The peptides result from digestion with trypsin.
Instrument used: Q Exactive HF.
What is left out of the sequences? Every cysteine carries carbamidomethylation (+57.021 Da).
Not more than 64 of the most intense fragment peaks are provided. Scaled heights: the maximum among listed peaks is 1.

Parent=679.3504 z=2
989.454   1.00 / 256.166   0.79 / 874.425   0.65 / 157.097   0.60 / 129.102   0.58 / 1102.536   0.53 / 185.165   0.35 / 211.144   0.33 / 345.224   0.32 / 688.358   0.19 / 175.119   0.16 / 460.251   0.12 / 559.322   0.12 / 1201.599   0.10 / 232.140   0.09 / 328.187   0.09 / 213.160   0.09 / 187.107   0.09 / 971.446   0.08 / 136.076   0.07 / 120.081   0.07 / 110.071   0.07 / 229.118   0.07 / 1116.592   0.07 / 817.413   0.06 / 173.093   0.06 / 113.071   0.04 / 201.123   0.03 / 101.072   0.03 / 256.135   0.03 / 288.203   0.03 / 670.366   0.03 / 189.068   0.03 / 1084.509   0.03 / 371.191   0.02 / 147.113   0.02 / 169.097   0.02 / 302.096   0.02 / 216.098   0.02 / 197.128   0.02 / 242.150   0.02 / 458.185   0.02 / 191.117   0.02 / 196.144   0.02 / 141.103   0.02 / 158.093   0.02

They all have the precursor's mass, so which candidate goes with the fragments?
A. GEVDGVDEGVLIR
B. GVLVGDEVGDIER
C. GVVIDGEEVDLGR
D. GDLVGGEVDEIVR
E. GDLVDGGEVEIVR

GVVIDGEEVDLGR, choice C.

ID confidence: 0.99
Identified fragments: y1 (175.119) | y2 (232.140) | y3 (345.224) | y4 (460.251) | y5 (559.322) | y6 (688.358) | y8 (874.425) | y9 (989.454) | y10 (1102.536) | y11 (1201.599) | b2 (157.097) | b3 (256.166) | y1-NH3 (158.093) | y9-H2O (971.446) | a2 (129.102) | internal-VI-CO (185.165) | internal-ID-CO (201.123) | internal-VI (213.160) | internal-ID (229.118) | internal-DGE (302.096) | internal-VID (328.187)